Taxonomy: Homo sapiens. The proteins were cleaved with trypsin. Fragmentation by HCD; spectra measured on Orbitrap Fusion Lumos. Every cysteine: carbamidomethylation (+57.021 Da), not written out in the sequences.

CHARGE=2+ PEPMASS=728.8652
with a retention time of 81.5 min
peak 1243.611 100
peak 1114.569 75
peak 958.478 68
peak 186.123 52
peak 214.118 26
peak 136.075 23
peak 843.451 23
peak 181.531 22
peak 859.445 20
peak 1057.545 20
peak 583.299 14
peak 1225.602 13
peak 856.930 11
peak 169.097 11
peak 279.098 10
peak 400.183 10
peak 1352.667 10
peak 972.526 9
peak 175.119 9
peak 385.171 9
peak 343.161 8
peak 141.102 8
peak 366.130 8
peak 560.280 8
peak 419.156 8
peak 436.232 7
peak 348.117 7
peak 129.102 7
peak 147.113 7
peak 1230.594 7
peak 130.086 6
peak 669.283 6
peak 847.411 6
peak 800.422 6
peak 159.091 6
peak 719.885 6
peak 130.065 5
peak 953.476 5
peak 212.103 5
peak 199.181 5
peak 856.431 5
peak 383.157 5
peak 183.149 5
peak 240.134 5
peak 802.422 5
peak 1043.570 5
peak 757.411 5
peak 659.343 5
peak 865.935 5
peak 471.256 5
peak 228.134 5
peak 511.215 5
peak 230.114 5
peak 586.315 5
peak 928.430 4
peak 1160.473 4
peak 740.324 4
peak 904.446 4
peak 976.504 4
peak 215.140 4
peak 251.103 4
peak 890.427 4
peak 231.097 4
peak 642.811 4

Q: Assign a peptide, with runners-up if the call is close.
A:
#1 NVEGVDIFFFNR [0.99]

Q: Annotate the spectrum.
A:
175.119  y1 +R
436.232  y3 +FN
583.299  y4 +F
843.451  y6 +IF
958.478  y7 +D
1057.545  y8 +V
1114.569  y9 +G
1243.611  y10 +E
214.118  b2 +NV
343.161  b3 +E
400.183  b4 +G
1225.602  y10-18
383.157  b4-17
186.123  a2

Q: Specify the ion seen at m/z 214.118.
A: mz=214.118; ion=b2; description=the first 2 residues (NV), charge 1+